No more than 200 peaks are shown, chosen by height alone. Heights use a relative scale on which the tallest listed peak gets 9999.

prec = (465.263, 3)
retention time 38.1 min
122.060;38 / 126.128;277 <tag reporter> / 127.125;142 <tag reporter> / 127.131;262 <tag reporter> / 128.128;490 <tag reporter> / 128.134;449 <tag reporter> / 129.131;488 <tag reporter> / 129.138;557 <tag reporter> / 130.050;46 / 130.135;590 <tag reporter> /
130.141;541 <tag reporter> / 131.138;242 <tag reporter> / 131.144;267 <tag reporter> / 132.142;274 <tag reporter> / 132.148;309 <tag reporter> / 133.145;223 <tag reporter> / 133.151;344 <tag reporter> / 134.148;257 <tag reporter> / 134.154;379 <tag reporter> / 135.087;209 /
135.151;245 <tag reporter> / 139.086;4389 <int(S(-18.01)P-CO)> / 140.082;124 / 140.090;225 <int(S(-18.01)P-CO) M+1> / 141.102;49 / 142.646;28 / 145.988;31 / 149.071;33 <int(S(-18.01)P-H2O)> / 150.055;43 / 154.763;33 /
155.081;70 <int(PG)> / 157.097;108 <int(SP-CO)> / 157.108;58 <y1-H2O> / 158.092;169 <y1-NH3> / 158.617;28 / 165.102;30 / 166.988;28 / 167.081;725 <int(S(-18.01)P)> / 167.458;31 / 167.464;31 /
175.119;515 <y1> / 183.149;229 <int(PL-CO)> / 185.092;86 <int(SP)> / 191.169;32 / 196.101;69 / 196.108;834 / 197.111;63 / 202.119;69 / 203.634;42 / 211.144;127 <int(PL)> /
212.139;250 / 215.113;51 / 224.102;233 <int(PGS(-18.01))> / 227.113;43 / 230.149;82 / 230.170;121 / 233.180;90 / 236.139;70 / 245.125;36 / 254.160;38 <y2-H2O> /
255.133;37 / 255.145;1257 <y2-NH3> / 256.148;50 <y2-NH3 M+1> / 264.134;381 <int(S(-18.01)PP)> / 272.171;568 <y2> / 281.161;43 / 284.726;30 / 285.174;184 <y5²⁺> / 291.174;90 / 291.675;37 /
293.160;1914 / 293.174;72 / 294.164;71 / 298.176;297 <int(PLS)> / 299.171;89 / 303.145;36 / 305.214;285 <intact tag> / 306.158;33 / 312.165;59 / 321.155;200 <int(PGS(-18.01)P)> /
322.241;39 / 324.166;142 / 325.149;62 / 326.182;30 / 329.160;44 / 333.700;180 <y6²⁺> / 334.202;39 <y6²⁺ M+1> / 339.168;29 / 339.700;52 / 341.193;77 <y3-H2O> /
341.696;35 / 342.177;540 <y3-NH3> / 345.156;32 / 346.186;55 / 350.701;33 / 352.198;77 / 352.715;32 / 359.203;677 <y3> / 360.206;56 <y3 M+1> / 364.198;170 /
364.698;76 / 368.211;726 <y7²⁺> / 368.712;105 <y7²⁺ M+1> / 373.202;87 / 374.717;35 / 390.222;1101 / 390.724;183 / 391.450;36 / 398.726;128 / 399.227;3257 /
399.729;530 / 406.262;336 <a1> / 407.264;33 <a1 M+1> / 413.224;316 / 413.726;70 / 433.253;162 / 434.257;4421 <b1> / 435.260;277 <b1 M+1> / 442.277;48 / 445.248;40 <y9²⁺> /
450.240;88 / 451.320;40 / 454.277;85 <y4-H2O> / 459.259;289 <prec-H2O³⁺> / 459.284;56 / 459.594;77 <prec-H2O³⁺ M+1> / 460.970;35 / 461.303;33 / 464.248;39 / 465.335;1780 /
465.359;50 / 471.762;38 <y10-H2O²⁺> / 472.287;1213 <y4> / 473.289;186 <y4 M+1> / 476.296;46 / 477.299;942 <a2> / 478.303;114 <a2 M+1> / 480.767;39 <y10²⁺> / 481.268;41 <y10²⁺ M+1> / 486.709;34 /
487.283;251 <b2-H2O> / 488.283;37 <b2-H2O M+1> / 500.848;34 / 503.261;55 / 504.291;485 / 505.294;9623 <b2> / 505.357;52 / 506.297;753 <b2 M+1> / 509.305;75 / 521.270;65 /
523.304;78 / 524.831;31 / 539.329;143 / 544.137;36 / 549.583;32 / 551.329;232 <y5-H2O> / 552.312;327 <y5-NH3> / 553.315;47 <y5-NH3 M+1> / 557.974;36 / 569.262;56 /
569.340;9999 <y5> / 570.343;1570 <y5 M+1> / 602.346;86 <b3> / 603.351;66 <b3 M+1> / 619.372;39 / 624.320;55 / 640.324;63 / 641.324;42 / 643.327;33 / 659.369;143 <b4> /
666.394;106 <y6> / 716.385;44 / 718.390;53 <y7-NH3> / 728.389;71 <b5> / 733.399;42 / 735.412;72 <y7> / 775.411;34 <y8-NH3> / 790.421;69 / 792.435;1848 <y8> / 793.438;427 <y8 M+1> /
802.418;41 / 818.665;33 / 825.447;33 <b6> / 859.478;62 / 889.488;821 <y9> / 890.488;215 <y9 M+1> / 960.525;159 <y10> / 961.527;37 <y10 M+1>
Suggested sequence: (+304.21)-EAPGS(-18.01)PPLSPR
Reliability: 0.90
Modifications: a TMTpro tag on the N-terminus and dehydration on S5
Molecular formula: C56[13C]7H101N15[15N]2O18
Theoretical neutral mass: 1392.7686 Da
Matched intensity: 77%
Protein: B-cell CLL/lymphoma 9-like protein (BCL9L, Q86UU0)
Protein's organism: Homo sapiens
Measured neutral mass: 1392.767 Da

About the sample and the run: The biological material was derived from Homo sapiens. Recorded for this sample: run type: fraction series; extract: Fe-NTA phosphopeptide enrichment; fraction: 19. enzyme=trypsin. Instrument = Orbitrap Ascend; fragmentation = HCD.